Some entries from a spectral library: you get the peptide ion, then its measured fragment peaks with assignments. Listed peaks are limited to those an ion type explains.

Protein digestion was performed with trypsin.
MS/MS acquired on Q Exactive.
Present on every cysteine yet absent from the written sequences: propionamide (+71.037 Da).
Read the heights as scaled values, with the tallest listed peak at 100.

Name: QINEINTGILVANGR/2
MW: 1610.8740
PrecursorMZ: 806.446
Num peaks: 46
101.07 19 a1
102.06 6 immonium E
159.08 4 int. TG
171.11 4 int. GI
175.12 24 y1
199.18 5 int. IL-CO
200.14 6 int. IN-CO
214.16 60 a2
215.14 11 int. EI-CO
216.10 12 int. NT
224.14 14 b2-H2O
225.12 13 b2-NH3
226.08 10 int. NE-H2O
227.18 5 int. IL
228.13 14 int. IN
232.14 11 y2
242.15 24 b2
243.13 5 int. EI
244.09 47 int. NE
311.17 5 int. INT-H2O
329.18 5 int. INT
338.18 11 b3-H2O
339.17 35 b3-NH3
346.18 14 y3
356.19 8 b3
357.18 21 int. INE
386.20 4 int. INTG
417.22 41 y4
467.23 20 b4-H2O
468.21 35 b4-NH3
485.24 21 b4
516.29 22 y5
580.31 6 b5-H2O
581.30 9 b5-NH3
598.32 5 b5
629.38 40 y6
796.38 5 b7-NH3
797.45 29 precursor-H2O^2+
799.48 41 y8
900.53 34 y9
997.55 16 y10-NH3
1014.57 100 y10
1127.66 34 y11
1256.70 17 y12
1353.72 7 y13-NH3
1370.74 56 y13
Probability: 0.99

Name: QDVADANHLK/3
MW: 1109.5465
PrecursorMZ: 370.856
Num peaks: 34
101.07 13 a1
110.07 100 immonium H
129.10 36 y1-H2O
130.09 28 y1-NH3
147.11 29 y1
199.13 5 y3^2+
226.08 27 b2-H2O
227.07 16 b2-NH3
244.09 7 b2
256.15 5 y4^2+
260.20 17 y2
283.16 9 y5-NH3^2+
291.67 20 y5^2+
323.15 19 int. ANH
325.15 24 b3-H2O
326.13 11 b3-NH3
349.19 24 y6^2+
364.85 3 precursor-H2O^3+
365.19 12 int. NHL
384.70 22 y7^2+
396.19 19 b4-H2O
397.26 14 y3
436.23 10 int. ANHL
438.17 11 int. DANH
494.27 8 y4-NH3
511.21 23 b5-H2O
511.30 17 y4
565.31 9 y5-NH3
582.25 3 b6-H2O
582.34 29 y5
680.34 9 y6-NH3
696.30 7 b7-H2O
697.37 33 y6
768.40 22 y7
Probability: 0.99

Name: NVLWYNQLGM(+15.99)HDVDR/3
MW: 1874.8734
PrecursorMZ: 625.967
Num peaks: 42
101.07 10 immonium Q
104.05 4 immonium M
110.07 28 immonium H
136.08 26 immonium Y
159.09 20 immonium W
175.12 26 y1
185.17 6 int. VL-CO
186.12 100 a2
213.16 3 int. VL
214.12 45 b2
243.11 7 int. NQ
272.18 13 int. LW-CO
278.11 6 int. YN
290.15 5 y2
300.17 13 int. LW
310.18 4 b3-NH3
322.15 10 int. WY-CO
327.20 16 b3
350.15 4 int. WY
389.21 9 y3
406.18 5 int. YNQ
504.24 8 y4
535.24 7 y9-NH3^2+
568.78 4 y10-CH4SO^2+
600.77 8 y10^2+
641.30 8 y5
650.31 8 y11-CH4SO^2+
682.31 9 y11^2+
724.34 4 y6-CH4SO
743.35 5 y12-CH4SO^2+
775.35 5 y12^2+
781.36 21 y7-CH4SO
845.36 20 y7
894.45 14 y8-CH4SO
958.44 10 y8
1022.50 6 y9-CH4SO
1086.51 4 y9
1136.55 9 y10-CH4SO
1200.56 8 y10
1299.61 5 y11-CH4SO
1300.60 6 y11-CH4SO isotope
1363.61 5 y11
Probability: 0.99